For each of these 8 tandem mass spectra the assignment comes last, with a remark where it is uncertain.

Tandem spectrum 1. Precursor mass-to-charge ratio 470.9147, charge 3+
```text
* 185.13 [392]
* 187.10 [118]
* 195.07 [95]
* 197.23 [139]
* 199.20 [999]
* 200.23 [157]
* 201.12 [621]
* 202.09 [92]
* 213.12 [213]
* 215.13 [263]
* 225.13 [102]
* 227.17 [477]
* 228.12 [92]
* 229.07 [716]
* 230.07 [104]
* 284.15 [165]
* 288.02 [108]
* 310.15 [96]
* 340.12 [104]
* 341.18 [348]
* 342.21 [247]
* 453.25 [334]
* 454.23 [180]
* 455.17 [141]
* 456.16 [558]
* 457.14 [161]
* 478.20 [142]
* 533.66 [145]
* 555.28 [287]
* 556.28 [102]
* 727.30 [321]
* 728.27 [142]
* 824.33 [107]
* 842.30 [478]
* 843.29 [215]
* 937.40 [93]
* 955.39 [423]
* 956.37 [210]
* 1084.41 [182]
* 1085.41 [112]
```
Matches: none found

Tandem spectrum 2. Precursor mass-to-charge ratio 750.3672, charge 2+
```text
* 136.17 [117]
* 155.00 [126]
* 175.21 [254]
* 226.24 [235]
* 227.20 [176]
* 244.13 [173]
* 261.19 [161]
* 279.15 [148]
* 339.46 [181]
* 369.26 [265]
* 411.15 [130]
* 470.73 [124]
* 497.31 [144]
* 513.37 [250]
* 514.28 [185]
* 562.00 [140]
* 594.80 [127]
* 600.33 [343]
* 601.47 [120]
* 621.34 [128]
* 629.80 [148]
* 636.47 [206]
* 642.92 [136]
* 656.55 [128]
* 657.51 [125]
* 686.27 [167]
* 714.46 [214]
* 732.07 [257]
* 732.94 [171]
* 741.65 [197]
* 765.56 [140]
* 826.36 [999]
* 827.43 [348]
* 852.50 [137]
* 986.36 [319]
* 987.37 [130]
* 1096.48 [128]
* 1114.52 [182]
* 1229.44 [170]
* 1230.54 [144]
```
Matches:
* R[Deamidated]LDQC[Carbamidomethyl]PESPLQR (75%)
* RLDQC[Carbamidomethyl]PESPLQ[Deamidated]R (10%)
* RLDQ[Deamidated]C[Carbamidomethyl]PESPLQR (5%)
The fragments leave the site open.
Protein's organism: Homo sapiens
Peaks accounted for under the best match:
```text
* 136.17 [117] "n/a"
* 155.00 [126] "n/a"
* 175.21 [254] "y1"
* 226.24 [235] "n/a"
* 227.20 [176] "n/a"
* 244.13 [173] "n/a"
* 261.19 [161] "n/a"
* 279.15 [148] "n/a"
* 339.46 [181] "n/a"
* 369.26 [265] "b3-NH3"
* 411.15 [130] "n/a"
* 470.73 [124] "n/a"
* 497.31 [144] "b4-NH3"
* 513.37 [250] "y4"
* 514.28 [185] "n/a"
* 562.00 [140] "n/a"
* 594.80 [127] "n/a"
* 600.33 [343] "y5"
* 601.47 [120] "y5 isotope"
* 621.34 [128] "n/a"
* 629.80 [148] "n/a"
* 636.47 [206] "n/a"
* 642.92 [136] "n/a"
* 656.55 [128] "n/a"
* 657.51 [125] "n/a"
* 686.27 [167] "n/a"
* 714.46 [214] "n/a"
* 732.07 [257] "n/a"
* 732.94 [171] "n/a"
* 741.65 [197] "precursor-H2O 2+"
* 765.56 [140] "n/a"
* 826.36 [999] "y7"
* 827.43 [348] "y7 isotope"
* 852.50 [137] "n/a"
* 986.36 [319] "y8"
* 987.37 [130] "n/a"
* 1096.48 [128] "y9-H2O"
* 1114.52 [182] "y9"
* 1229.44 [170] "y10"
* 1230.54 [144] "y10 isotope"
```

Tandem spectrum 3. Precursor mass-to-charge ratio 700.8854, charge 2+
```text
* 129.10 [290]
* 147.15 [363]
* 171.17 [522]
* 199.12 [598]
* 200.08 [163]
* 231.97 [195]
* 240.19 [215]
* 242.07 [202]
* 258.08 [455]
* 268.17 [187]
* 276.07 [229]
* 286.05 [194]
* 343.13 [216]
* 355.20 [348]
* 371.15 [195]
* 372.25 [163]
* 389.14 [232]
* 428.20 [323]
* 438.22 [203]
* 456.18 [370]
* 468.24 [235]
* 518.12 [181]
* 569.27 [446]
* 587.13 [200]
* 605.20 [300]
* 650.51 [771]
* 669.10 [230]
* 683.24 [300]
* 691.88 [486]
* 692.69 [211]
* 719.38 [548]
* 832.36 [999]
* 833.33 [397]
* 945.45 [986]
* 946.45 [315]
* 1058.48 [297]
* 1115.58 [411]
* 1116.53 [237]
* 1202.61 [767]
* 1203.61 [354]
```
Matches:
* TPSGLLINSELEK (99%)
Modifications: none
Mass error: +0.3 ppm
Cleavages seen: 12 of 12
Protein's organism: Homo sapiens
Residues the ladder does not order: none
Peaks accounted for:
```text
* 129.10 [290] "y1-H2O"
* 147.15 [363] "y1"
* 171.17 [522] "a2"
* 199.12 [598] "b2"
* 200.08 [163] "n/a"
* 231.97 [195] "n/a"
* 240.19 [215] "n/a"
* 242.07 [202] "n/a"
* 258.08 [455] "a3"
* 268.17 [187] "b3-H2O"
* 276.07 [229] "y2"
* 286.05 [194] "b3"
* 343.13 [216] "b4"
* 355.20 [348] "n/a"
* 371.15 [195] "y3-H2O"
* 372.25 [163] "n/a"
* 389.14 [232] "y3"
* 428.20 [323] "a5"
* 438.22 [203] "b5-H2O"
* 456.18 [370] "b5"
* 468.24 [235] "n/a"
* 518.12 [181] "y4"
* 569.27 [446] "b6"
* 587.13 [200] "n/a"
* 605.20 [300] "y5"
* 650.51 [771] "y12 2+"
* 669.10 [230] "n/a"
* 683.24 [300] "n/a"
* 691.88 [486] "precursor-H2O 2+"
* 692.69 [211] "n/a"
* 719.38 [548] "y6"
* 832.36 [999] "y7"
* 833.33 [397] "y7 isotope"
* 945.45 [986] "y8"
* 946.45 [315] "y8 isotope"
* 1058.48 [297] "y9"
* 1115.58 [411] "y10"
* 1116.53 [237] "y10 isotope"
* 1202.61 [767] "y11"
* 1203.61 [354] "y11 isotope"
```

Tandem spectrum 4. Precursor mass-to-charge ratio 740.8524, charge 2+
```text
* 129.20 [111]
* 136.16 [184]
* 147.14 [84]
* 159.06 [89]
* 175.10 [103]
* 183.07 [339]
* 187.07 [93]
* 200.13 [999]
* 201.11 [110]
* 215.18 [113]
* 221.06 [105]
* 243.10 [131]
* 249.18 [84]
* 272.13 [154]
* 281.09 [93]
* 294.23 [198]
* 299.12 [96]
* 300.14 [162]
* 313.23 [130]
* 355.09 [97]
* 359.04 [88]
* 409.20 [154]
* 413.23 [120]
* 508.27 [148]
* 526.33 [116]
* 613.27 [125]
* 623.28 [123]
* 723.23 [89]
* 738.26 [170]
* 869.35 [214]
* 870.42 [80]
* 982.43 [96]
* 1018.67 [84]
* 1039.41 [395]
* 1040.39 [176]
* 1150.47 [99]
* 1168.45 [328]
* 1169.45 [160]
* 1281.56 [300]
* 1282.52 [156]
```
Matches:
* AQIEGLMDDVDFK (99%)
Modifications: none
Mass error: -0.9 ppm
Cleavages seen: 11 of 12
Protein's organism: Homo sapiens
Residues the ladder does not order: A1-Q2
Peaks accounted for:
```text
* 129.20 [111] "n/a"
* 136.16 [184] "n/a"
* 147.14 [84] "y1"
* 159.06 [89] "n/a"
* 175.10 [103] "n/a"
* 183.07 [339] "b2-NH3"
* 187.07 [93] "n/a"
* 200.13 [999] "b2"
* 201.11 [110] "n/a"
* 215.18 [113] "n/a"
* 221.06 [105] "n/a"
* 243.10 [131] "n/a"
* 249.18 [84] "n/a"
* 272.13 [154] "n/a"
* 281.09 [93] "n/a"
* 294.23 [198] "y2"
* 299.12 [96] "n/a"
* 300.14 [162] "n/a"
* 313.23 [130] "b3"
* 355.09 [97] "n/a"
* 359.04 [88] "n/a"
* 409.20 [154] "y3"
* 413.23 [120] "n/a"
* 508.27 [148] "y4"
* 526.33 [116] "n/a"
* 613.27 [125] "n/a"
* 623.28 [123] "y5"
* 723.23 [89] "n/a"
* 738.26 [170] "y6"
* 869.35 [214] "y7"
* 870.42 [80] "y7 isotope"
* 982.43 [96] "y8"
* 1018.67 [84] "n/a"
* 1039.41 [395] "y9"
* 1040.39 [176] "y9 isotope"
* 1150.47 [99] "y10-H2O"
* 1168.45 [328] "y10"
* 1169.45 [160] "y10 isotope"
* 1281.56 [300] "y11"
* 1282.52 [156] "y11 isotope"
```

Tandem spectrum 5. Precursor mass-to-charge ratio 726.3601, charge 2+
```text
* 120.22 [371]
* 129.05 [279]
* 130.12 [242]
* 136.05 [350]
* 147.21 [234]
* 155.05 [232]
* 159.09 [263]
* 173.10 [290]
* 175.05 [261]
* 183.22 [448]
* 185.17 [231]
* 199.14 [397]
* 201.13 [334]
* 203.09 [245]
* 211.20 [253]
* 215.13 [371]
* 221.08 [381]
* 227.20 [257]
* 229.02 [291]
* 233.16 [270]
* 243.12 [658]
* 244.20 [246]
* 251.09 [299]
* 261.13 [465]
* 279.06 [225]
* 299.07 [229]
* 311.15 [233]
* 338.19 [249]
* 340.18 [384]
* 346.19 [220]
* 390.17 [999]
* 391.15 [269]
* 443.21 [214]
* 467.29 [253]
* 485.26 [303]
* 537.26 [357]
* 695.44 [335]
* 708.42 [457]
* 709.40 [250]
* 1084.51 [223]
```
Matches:
* ELLEPIPYEFMA (90%)
Modifications: none
Mass error: +0.2 ppm
Cleavages seen: 5 of 11
Protein's organism: Homo sapiens
Residues the ladder does not order: E1-L2, L3-E4, P5-I6, P7-E9, M11-A12
Peaks accounted for:
```text
* 120.22 [371] "F immonium"
* 129.05 [279] "n/a"
* 130.12 [242] "n/a"
* 136.05 [350] "Y immonium"
* 147.21 [234] "n/a"
* 155.05 [232] "n/a"
* 159.09 [263] "n/a"
* 173.10 [290] "n/a"
* 175.05 [261] "n/a"
* 183.22 [448] "n/a"
* 185.17 [231] "n/a"
* 199.14 [397] "n/a"
* 201.13 [334] "n/a"
* 203.09 [245] "y2-H2O"
* 211.20 [253] "n/a"
* 215.13 [371] "a2"
* 221.08 [381] "y2"
* 227.20 [257] "n/a"
* 229.02 [291] "n/a"
* 233.16 [270] "n/a"
* 243.12 [658] "b2"
* 244.20 [246] "n/a"
* 251.09 [299] "n/a"
* 261.13 [465] "n/a"
* 279.06 [225] "n/a"
* 299.07 [229] "n/a"
* 311.15 [233] "n/a"
* 338.19 [249] "b3-H2O"
* 340.18 [384] "n/a"
* 346.19 [220] "n/a"
* 390.17 [999] "n/a"
* 391.15 [269] "n/a"
* 443.21 [214] "n/a"
* 467.29 [253] "b4-H2O"
* 485.26 [303] "b4"
* 537.26 [357] "n/a"
* 695.44 [335] "b6"
* 708.42 [457] "n/a"
* 709.40 [250] "n/a"
* 1084.51 [223] "b9"
```

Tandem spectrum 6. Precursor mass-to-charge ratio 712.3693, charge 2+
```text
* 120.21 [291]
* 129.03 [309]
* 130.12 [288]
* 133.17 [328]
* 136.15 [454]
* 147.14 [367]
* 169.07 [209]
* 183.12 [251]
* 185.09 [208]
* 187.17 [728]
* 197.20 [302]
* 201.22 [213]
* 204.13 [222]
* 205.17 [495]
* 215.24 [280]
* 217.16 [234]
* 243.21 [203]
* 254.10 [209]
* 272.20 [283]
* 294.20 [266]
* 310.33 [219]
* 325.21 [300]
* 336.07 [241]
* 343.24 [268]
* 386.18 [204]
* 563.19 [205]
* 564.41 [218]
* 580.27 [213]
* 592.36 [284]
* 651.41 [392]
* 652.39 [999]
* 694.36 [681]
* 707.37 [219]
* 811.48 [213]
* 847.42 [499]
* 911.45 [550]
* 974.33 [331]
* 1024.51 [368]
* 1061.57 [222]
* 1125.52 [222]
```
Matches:
* [Carbamyl]-YEEEIKILTDK (30%)
* AARASRDIASDYK (15%)
More than one peptide fits the precursor and some of the fragments.
Peaks accounted for under the best match:
```text
* 120.21 [291] "n/a"
* 129.03 [309] "y1-H2O"
* 130.12 [288] "n/a"
* 133.17 [328] "n/a"
* 136.15 [454] "Y immonium"
* 147.14 [367] "y1"
* 169.07 [209] "n/a"
* 183.12 [251] "n/a"
* 185.09 [208] "n/a"
* 187.17 [728] "n/a"
* 197.20 [302] "n/a"
* 201.22 [213] "n/a"
* 204.13 [222] "n/a"
* 205.17 [495] "n/a"
* 215.24 [280] "n/a"
* 217.16 [234] "n/a"
* 243.21 [203] "n/a"
* 254.10 [209] "n/a"
* 272.20 [283] "n/a"
* 294.20 [266] "n/a"
* 310.33 [219] "n/a"
* 325.21 [300] "n/a"
* 336.07 [241] "b2"
* 343.24 [268] "n/a"
* 386.18 [204] "n/a"
* 563.19 [205] "n/a"
* 564.41 [218] "n/a"
* 580.27 [213] "n/a"
* 592.36 [284] "n/a"
* 651.41 [392] "n/a"
* 652.39 [999] "n/a"
* 694.36 [681] "n/a"
* 707.37 [219] "b5"
* 811.48 [213] "n/a"
* 847.42 [499] "n/a"
* 911.45 [550] "n/a"
* 974.33 [331] "n/a"
* 1024.51 [368] "n/a"
* 1061.57 [222] "b8"
* 1125.52 [222] "n/a"
```

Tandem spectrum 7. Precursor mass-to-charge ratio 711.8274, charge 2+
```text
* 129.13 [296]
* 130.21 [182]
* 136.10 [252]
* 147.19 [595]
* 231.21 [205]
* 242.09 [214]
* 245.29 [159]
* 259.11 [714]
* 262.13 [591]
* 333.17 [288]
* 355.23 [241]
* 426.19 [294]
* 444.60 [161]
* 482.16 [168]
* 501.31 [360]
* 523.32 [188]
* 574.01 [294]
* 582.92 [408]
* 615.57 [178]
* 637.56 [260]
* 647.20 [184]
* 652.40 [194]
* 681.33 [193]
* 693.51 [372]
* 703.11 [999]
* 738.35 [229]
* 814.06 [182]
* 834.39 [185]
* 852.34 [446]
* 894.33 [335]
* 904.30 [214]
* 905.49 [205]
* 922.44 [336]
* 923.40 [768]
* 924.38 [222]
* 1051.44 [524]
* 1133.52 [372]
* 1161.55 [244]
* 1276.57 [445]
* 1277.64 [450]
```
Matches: no peptide assigned

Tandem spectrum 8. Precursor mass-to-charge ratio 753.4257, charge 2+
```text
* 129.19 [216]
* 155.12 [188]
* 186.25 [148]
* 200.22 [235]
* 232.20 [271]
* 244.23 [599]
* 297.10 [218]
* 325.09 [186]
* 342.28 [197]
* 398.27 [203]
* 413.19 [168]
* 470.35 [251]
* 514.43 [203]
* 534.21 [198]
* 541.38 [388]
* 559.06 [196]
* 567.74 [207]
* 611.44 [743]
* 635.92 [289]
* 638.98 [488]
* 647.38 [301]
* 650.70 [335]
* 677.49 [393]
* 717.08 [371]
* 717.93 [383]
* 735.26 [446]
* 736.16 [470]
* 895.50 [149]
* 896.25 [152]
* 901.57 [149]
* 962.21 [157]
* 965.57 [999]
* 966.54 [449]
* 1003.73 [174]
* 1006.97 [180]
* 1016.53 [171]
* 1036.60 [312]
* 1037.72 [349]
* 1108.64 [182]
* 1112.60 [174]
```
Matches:
* KAQAAAPASVPAQAPK (90%)
Modifications: none
Mass error: +0.4 ppm
Cleavages seen: 6 of 15
Protein's organism: Homo sapiens
Residues the ladder does not order: K1-A2, Q3-A5, P7-V10, A12-A14, P15-K16
Peaks accounted for:
```text
* 129.19 [216] "y1-H2O"
* 155.12 [188] "n/a"
* 186.25 [148] "n/a"
* 200.22 [235] "b2"
* 232.20 [271] "n/a"
* 244.23 [599] "y2"
* 297.10 [218] "n/a"
* 325.09 [186] "n/a"
* 342.28 [197] "n/a"
* 398.27 [203] "n/a"
* 413.19 [168] "n/a"
* 470.35 [251] "b5"
* 514.43 [203] "y5"
* 534.21 [198] "n/a"
* 541.38 [388] "b6"
* 559.06 [196] "n/a"
* 567.74 [207] "n/a"
* 611.44 [743] "y6"
* 635.92 [289] "n/a"
* 638.98 [488] "n/a"
* 647.38 [301] "n/a"
* 650.70 [335] "n/a"
* 677.49 [393] "n/a"
* 717.08 [371] "n/a"
* 717.93 [383] "n/a"
* 735.26 [446] "n/a"
* 736.16 [470] "n/a"
* 895.50 [149] "b10"
* 896.25 [152] "n/a"
* 901.57 [149] "n/a"
* 962.21 [157] "n/a"
* 965.57 [999] "y10"
* 966.54 [449] "y10 isotope"
* 1003.73 [174] "n/a"
* 1006.97 [180] "n/a"
* 1016.53 [171] "n/a"
* 1036.60 [312] "y11"
* 1037.72 [349] "n/a"
* 1108.64 [182] "n/a"
* 1112.60 [174] "n/a"
```

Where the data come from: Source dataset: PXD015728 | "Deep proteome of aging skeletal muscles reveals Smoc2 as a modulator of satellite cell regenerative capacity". Derived from Homo sapiens. The digest was prepared with trypsin. The instrument was Orbitrap Fusion Lumos. Fragments were measured at unit resolution, so match them within 0.5 m/z.